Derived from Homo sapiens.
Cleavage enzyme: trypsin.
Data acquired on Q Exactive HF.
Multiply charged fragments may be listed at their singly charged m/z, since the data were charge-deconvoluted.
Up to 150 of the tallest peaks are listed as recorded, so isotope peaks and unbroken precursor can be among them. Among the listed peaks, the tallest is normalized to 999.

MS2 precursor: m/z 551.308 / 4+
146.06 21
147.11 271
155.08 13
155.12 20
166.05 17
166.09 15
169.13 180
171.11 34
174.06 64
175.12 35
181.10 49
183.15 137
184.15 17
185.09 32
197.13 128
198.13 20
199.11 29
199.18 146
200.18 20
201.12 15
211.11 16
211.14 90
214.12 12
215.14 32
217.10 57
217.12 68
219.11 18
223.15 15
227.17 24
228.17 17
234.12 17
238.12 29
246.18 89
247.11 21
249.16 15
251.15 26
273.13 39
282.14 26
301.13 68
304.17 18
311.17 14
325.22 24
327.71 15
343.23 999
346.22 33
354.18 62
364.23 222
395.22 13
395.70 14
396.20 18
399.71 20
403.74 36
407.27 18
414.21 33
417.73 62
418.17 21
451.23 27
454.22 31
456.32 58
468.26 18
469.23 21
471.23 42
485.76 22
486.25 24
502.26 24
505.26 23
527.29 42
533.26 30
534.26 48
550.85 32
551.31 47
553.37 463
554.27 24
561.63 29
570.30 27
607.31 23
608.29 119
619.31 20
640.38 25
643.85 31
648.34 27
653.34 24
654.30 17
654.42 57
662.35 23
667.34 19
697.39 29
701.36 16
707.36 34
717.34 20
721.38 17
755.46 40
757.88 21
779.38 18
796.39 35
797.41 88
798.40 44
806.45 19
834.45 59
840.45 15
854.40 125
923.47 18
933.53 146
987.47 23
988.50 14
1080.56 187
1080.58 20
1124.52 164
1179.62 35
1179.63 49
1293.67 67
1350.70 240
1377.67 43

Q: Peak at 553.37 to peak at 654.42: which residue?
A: Gap of 101.05 observed, consistent with residue mass 101.05 for threonine (T).

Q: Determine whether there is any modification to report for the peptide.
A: Yes, oxidation on M9.

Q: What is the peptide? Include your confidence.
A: LLHYLGHVM(ox)VNGPTTPIPVK
Conf.: very high
Lower-ranked matches: none found

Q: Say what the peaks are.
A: 147.11 [y1], 155.08 [internal GP], 169.13 [internal PV-CO], 171.11 [internal LG], 181.10 [internal PT-H2O], 183.15 [internal PI-CO], 184.15 [internal PI-CO iso1], 197.13 [internal PV], 198.13 [internal PV iso1], 199.11 [internal PT], 199.18 [a2], 200.18 [a2 iso1], 211.14 [internal PI], 214.12 [internal VN], 219.11 [internal VM(ox)-CO], 223.15 [internal LH-CO], 227.17 [b2], 228.17 [y2-H2O], 246.18 [y2], 247.11 [internal VM(ox)], 251.15 [internal LH], 273.13 [internal HY-CO], 301.13 [internal HY], 325.22 [y3-H2O], 327.71 [y6++], 343.23 [y3], 346.22 [b3-H2O], 364.23 [b3], 407.27 [internal PIPV], 414.21 [internal LHY], 417.73 [b7++], 456.32 [y4], 471.23 [internal HYLG], 527.29 [b4], 553.37 [y5], 640.38 [b5], 654.42 [y6], 667.34 [b12-NH3++], 697.39 [b6], 755.46 [y7], 834.45 [b7], 933.53 [b8], 1080.56 [b9], 1179.63 [b10], 1293.67 [b11], 1350.70 [b12]